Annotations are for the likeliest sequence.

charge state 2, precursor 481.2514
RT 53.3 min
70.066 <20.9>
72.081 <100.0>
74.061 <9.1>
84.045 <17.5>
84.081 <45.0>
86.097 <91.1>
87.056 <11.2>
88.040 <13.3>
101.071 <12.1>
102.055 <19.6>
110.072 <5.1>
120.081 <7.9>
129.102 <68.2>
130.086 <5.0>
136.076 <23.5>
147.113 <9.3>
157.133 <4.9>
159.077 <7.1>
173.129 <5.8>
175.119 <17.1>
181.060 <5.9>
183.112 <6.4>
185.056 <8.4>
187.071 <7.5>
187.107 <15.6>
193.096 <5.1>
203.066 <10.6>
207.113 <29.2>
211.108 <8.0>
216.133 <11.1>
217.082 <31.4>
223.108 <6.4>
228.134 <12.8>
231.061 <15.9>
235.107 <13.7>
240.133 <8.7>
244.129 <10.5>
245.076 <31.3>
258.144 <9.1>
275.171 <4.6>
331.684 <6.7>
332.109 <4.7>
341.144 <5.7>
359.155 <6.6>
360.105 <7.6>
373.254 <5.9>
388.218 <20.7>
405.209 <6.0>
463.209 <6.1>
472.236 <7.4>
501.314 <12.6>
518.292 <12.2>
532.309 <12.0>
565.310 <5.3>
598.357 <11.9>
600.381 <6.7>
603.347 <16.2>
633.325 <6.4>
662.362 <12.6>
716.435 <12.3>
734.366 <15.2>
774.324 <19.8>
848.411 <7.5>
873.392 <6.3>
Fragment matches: y_1 +R 175.119; y_3 +TE 405.209; y_4 +L 518.292; y_5 +D 633.325; y_6 +T 734.366; y_7 +N 848.411; b_2 +LN 228.134; b_2-NH3 211.108; imm(T) 74.061; imm(E-H2O) 84.045; imm(L/I) 86.097; imm(N) 87.056; imm(D) 88.040; imm(E) 102.055
Interpretation: LNTDLTER
Certainty: 0.99
Molecular formula: C39H68N12O16 | Backbone bonds with an ion: 6 of 7 | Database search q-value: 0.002 | Observed mass: 960.488 Da

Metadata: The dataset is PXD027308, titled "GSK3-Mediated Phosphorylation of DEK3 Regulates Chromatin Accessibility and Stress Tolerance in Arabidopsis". The sample analysed here came from Arabidopsis thaliana. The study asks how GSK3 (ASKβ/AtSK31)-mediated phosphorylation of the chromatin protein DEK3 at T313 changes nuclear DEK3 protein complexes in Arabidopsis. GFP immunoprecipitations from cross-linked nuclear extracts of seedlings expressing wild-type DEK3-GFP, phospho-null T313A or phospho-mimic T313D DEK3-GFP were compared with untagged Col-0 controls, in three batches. Conditions of this sample: material: seedling nuclei; time: 10 days old; genotype: DEK3 T313A-GFP (phospho-null); treatment: GFP immunoprecipitation; extract: anti-GFP pull-down of cross-linked nuclear extract. Enzymatic digestion was performed using trypsin. The mass spectrometer used was Q Exactive, with HCD as the fragmentation method.